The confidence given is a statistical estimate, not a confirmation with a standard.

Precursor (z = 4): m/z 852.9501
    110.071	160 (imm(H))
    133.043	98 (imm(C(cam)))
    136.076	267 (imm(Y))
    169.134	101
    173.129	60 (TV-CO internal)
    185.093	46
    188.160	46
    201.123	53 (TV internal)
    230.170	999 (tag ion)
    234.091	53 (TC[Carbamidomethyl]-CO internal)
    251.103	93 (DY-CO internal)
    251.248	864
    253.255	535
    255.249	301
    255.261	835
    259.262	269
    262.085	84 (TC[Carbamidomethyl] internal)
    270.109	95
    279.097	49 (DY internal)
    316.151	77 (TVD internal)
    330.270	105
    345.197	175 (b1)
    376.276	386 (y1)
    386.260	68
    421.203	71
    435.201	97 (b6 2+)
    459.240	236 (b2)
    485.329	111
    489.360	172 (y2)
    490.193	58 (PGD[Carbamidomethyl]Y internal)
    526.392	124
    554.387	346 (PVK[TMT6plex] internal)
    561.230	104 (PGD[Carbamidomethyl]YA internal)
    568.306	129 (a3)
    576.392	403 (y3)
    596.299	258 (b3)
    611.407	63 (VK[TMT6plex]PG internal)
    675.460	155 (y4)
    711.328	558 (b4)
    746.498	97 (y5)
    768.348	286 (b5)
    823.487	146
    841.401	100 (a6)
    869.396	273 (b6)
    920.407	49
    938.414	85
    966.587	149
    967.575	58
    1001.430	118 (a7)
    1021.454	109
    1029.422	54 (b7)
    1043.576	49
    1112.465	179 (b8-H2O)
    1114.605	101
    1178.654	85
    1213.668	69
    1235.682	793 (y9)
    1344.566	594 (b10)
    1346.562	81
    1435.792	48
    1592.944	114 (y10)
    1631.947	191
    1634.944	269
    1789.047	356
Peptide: [TMT6plex]-DNHDGTC[Carbamidomethyl]TVDYLPVK[TMT6plex]PGD[Carbamidomethyl]YAVSIK[TMT6plex]
Reliability: 55%
Observed mass: 3407.771 Da

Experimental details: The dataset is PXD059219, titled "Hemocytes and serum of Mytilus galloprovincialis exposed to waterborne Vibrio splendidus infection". Sample species: Mytilus galloprovincialis. Proteins were cut into peptides with trypsin. Measurements were performed with LTQ Orbitrap Elite as the instrument.